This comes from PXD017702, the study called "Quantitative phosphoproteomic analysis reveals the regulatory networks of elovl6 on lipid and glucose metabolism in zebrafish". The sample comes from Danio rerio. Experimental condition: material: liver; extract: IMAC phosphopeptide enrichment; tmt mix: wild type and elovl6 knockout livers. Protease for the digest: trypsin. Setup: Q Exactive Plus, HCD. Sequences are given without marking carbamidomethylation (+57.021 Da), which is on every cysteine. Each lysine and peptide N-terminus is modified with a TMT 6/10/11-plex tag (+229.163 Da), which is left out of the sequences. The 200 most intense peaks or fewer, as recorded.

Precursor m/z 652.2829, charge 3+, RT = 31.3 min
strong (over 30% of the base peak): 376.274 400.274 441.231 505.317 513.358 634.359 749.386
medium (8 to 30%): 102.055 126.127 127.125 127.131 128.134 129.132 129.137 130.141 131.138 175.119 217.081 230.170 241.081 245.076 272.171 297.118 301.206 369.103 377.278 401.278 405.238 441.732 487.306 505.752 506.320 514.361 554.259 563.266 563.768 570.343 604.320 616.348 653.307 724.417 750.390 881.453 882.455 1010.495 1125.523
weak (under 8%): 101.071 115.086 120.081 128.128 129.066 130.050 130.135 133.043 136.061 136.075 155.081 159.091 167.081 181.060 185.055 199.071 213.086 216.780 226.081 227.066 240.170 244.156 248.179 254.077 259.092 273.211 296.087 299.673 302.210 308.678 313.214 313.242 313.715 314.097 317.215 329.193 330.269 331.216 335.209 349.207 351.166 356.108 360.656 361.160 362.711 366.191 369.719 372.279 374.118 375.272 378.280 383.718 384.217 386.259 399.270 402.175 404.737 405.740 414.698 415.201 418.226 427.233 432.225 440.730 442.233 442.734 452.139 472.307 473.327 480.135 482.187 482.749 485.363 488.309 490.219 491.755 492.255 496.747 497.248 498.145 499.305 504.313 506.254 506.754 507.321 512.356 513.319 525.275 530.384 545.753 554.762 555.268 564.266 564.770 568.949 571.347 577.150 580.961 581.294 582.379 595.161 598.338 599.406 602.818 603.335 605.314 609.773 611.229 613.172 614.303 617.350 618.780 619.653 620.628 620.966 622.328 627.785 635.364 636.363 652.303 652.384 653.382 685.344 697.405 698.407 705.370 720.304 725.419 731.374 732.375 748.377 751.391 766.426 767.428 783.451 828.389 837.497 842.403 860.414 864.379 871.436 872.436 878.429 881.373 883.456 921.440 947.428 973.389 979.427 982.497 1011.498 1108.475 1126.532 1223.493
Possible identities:
1. AVLS(+79.97)DS(+79.97)DEDEEK, 99%
Modifications: phosphorylation on S4 and phosphorylation on S6 | Molecular formula: C69[13C]8H127N15[15N]2O37P2 | Mass error: +0.3 ppm | Cleavages seen: 8 of 11 | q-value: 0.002 | From protein: Protein IWS1 homolog isoform X1 (iws1, A0A8M1RRH3) | Protein positions: 391-402 | Organism: Danio rerio | Neutral mass: 1953.827 Da | Order not shown by the fragments: S4-D7
Fragment ions: 102.06 = E immonium, 126.13 = reporter ion, 127.13 = reporter ion, 127.13 = reporter ion, 128.13 = reporter ion, 128.13 = reporter ion, 129.13 = reporter ion, 129.14 = reporter ion, 130.14 = reporter ion, 130.14 = reporter ion, 131.14 = reporter ion, 217.08 = internal-DE-CO, 227.07 = internal-DE-H2O, 230.17 = intact tag, 241.08 = internal-EE-H2O, 244.16 = y2-H2O++, 245.08 = internal-DE, 259.09 = internal-EE, 273.21 = a1, 301.21 = b1, 302.21 = b1 iso1, 308.68 = y3-H2O++, 356.11 = internal-EDE-H2O, 366.19 = y4-H2O++, 372.28 = a2, 374.12 = internal-EDE, 376.27 = y1, 377.28 = y1 iso1, 378.28 = y1 iso2, 400.27 = b2, 401.28 = b2 iso1, 485.36 = a3, 487.31 = y2-H2O, 488.31 = y2-H2O iso1, 505.32 = y2, 506.32 = y2 iso1, 507.32 = y2 iso2, 513.36 = b3, 514.36 = b3 iso1, 582.38 = b4-H3PO4, 616.35 = y3-H2O, 617.35 = y3-H2O iso1, 634.36 = y3, 635.36 = y3 iso1, 636.36 = y3 iso2, 697.41 = b5-H3PO4, 698.41 = b5-H3PO4 iso1, 731.37 = y4-H2O, 732.38 = y4-H2O iso1, 749.39 = y4, 750.39 = y4 iso1, 751.39 = y4 iso2, 860.41 = y5-H2O, 878.43 = y5, 979.43 = b7-H3PO4, 1108.48 = b8-H3PO4, 1223.49 = b9-H3PO4